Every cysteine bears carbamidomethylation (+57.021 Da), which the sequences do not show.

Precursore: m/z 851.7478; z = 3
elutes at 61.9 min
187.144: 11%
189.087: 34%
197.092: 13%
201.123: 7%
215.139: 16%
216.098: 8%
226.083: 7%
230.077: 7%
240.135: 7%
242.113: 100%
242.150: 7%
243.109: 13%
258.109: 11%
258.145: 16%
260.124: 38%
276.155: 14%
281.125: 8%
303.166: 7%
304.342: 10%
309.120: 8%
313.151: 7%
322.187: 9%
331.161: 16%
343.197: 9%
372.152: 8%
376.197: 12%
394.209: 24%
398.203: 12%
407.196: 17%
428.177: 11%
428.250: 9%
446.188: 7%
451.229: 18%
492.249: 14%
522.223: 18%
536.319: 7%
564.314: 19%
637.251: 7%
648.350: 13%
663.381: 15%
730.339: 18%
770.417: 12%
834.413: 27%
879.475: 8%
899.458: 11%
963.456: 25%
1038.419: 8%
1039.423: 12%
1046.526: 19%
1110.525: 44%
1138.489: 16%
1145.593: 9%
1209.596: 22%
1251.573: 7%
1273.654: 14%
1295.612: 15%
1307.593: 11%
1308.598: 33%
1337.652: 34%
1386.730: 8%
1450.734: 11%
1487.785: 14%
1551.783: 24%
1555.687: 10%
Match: STAADNQNTVTIQVFEGERPM[Oxidation]TK (strong); STAADNQNTVTIQVFEGERP[Oxidation]MTK (very weak)
Mods: oxidation on M21 | Elemental formula: C106H173N31O40S | Theoretical neutral mass: 2552.2177 Da | Explained intensity: 62% | Cleavages seen: 13 of 22 | Termini: one end was not made by the enzyme
Peak assignments (top candidate):
187.144: 11% "internal TI-CO"
189.087: 34% "b2"
197.092: 13% "n/a"
201.123: 7% "internal TV"
215.139: 16% "internal TI"
216.098: 8% "internal NT"
226.083: 7% "n/a"
230.077: 7% "internal DN"
240.135: 7% "n/a"
242.113: 100% "b3-H2O"
242.150: 7% "internal IQ"
243.109: 13% "internal NQ"
258.109: 11% "internal AAD"
258.145: 16% "n/a"
260.124: 38% "b3"
276.155: 14% "n/a"
281.125: 8% "n/a"
303.166: 7% "a4"
304.342: 10% "n/a"
309.120: 8% "n/a"
313.151: 7% "b4-H2O"
322.187: 9% "n/a"
331.161: 16% "b4"
343.197: 9% "internal TIQ"
372.152: 8% "internal AADN"
376.197: 12% "n/a"
394.209: 24% "n/a"
398.203: 12% "n/a"
407.196: 17% "n/a"
428.177: 11% "b5-H2O"
428.250: 9% "y4-CH4SO"
446.188: 7% "b5"
451.229: 18% "n/a"
492.249: 14% "y4"
522.223: 18% "n/a"
536.319: 7% "n/a"
564.314: 19% "n/a"
637.251: 7% "n/a"
648.350: 13% "y5"
663.381: 15% "n/a"
730.339: 18% "n/a"
770.417: 12% "y7-CH4SO"
834.413: 27% "y7"
879.475: 8% "n/a"
899.458: 11% "y8-CH4SO"
963.456: 25% "y8"
1038.419: 8% "n/a"
1039.423: 12% "n/a"
1046.526: 19% "y9-CH4SO"
1110.525: 44% "y9"
1138.489: 16% "n/a"
1145.593: 9% "y10-CH4SO"
1209.596: 22% "y10"
1251.573: 7% "n/a"
1273.654: 14% "y11-CH4SO"
1295.612: 15% "n/a"
1307.593: 11% "n/a"
1308.598: 33% "n/a"
1337.652: 34% "y11"
1386.730: 8% "y12-CH4SO"
1450.734: 11% "y12"
1487.785: 14% "y13-CH4SO"
1551.783: 24% "y13"
1555.687: 10% "n/a"

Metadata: The protease here was trypsin. The measurements were made on Q Exactive.